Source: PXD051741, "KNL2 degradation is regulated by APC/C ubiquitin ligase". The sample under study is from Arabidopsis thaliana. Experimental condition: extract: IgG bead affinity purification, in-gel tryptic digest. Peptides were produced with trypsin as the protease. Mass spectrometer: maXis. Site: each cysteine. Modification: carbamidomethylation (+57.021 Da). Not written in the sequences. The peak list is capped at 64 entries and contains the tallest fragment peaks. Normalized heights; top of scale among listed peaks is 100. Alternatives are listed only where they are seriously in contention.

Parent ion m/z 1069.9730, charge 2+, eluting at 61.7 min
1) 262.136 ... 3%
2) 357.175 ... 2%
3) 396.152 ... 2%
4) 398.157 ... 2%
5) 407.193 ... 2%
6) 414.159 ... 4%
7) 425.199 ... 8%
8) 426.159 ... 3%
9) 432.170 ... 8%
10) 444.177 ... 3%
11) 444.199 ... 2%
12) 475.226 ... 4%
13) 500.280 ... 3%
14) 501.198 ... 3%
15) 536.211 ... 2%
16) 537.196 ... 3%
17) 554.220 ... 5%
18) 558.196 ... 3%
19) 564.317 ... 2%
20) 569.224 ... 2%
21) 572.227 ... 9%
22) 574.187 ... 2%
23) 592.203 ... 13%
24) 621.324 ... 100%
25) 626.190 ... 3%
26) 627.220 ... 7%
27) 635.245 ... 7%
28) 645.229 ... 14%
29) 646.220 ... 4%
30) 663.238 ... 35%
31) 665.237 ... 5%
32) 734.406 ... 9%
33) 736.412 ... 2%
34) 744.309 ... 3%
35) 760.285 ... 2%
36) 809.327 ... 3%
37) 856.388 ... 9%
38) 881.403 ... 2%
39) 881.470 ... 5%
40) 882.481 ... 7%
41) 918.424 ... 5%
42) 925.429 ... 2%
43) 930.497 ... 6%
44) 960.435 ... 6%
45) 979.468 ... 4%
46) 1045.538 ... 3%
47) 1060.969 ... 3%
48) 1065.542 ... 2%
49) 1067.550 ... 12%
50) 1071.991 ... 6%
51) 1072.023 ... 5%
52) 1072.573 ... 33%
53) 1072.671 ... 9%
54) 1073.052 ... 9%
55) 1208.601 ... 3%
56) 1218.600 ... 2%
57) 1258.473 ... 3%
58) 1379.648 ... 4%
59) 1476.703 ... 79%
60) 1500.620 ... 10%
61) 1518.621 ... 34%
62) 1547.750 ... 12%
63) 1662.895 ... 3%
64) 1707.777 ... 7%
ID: DSTQCAPN[Deamidated]GYYFIPVYDK
Reliability: toss-up
Ions assigned: y5 = 621.324, y12 = 1476.703, b6 = 663.238, b13 = 1518.621, b6-H2O = 645.229, b5 = 592.203, y13 = 1547.750, b13-H2O = 1500.620, y6 = 734.406, b4 = 432.170, y3 = 425.199, y14 = 1707.777, a6 = 635.245, y16-NH3^2+ = 960.435, y15^2+ = 918.424, y7 = 881.470, b6-NH3 = 646.220, b4-H2O = 414.159, y11 = 1379.648, y2 = 262.136, b11 = 1258.473, prec-H2O^2+ = 1060.969, b5-H2O = 574.187, b7 = 760.285, y3-H2O = 407.193